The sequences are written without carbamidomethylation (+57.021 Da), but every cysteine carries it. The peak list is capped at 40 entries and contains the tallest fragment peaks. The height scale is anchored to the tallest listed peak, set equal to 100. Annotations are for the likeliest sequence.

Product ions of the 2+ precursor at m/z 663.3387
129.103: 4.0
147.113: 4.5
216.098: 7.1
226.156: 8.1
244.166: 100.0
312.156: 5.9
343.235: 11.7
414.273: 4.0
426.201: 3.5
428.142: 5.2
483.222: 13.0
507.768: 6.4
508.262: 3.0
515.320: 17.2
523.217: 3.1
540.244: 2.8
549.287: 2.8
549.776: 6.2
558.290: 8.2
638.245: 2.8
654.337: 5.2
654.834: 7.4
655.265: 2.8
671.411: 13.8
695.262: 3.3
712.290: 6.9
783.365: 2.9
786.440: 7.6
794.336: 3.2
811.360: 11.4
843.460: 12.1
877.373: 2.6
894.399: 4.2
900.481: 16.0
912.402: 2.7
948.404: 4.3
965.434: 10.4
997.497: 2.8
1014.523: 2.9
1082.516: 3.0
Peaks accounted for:
147.113,y1 +K
244.166,y2 +P
343.235,y3 +V
414.273,y4 +A
515.320,y5 +T
671.411,y7 +GV
786.440,y8 +D
843.460,y9 +G
900.481,y10 +G
1014.523,y11 +N
507.768,y11^2
558.290,y12^2 +T
312.156,b3 +[Gln->pyro-Glu]-QVT
426.201,b4 +N
483.222,b5 +G
540.244,b6 +G
655.265,b7 +D
712.290,b8 +G
811.360,b9 +V
912.402,b10 +T
1082.516,b12 +AV
129.103,y1-18
226.156,y2-18
997.497,y11-17
549.287,y12-18^2
549.776,y12-17^2
523.217,b6-17
638.245,b7-17
695.262,b8-17
794.336,b9-17
894.399,b10-18
965.434,b11-18
783.365,a9
654.337,p-18^2
654.834,p-17^2
216.098,internal TN
Peptide matches:
1. [Gln->pyro-Glu]-QVTNGGDGVTAVPK (confidence 0.99)
Monoisotopic mass: 1324.6623 Da
Mass error: +0.4 ppm
Backbone bonds with an ion: 12 of 13
Protein match: NBAS subunit of NRZ tethering complex (NBAS, A2RRP1)
Location: 285-298
Organism: Homo sapiens
Precursor neutral mass: 1324.663 Da
Residues whose order the peaks leave open: Q1-V2

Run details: The analysed material came from Homo sapiens. Digestion enzyme: trypsin. Precursor fragmentation: HCD.